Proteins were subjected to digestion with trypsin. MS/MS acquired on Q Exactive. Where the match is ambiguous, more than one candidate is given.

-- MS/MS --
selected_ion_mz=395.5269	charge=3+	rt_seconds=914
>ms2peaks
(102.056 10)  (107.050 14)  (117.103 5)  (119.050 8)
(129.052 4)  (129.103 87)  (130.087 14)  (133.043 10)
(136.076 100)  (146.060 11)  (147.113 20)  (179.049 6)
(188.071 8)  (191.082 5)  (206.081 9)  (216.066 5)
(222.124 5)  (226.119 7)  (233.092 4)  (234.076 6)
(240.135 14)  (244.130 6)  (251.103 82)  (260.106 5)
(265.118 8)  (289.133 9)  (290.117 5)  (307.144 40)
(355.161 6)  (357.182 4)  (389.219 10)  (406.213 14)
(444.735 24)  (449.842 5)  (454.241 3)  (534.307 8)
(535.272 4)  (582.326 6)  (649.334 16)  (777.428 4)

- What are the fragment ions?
  m/z 102.056: imm(E)
m/z 129.103: y1-H2O
m/z 130.087: y1-NH3
m/z 133.043: imm(C(cam))
m/z 136.076: imm(Y)
m/z 147.113: y1
m/z 244.130: int. KD
m/z 251.103: a2
m/z 260.106: b4-NH3 2+
m/z 289.133: y2-H2O
m/z 290.117: y2-NH3
m/z 307.144: y2
m/z 357.182: y8 3+
m/z 389.219: y6 2+
m/z 406.213: y3
m/z 444.735: y7-H2O 2+
m/z 534.307: y4
m/z 535.272: y8 2+
m/z 649.334: y5
m/z 777.428: y6

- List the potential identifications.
  1. DYEKDKVC[Carbamidomethyl]K, probability 0.99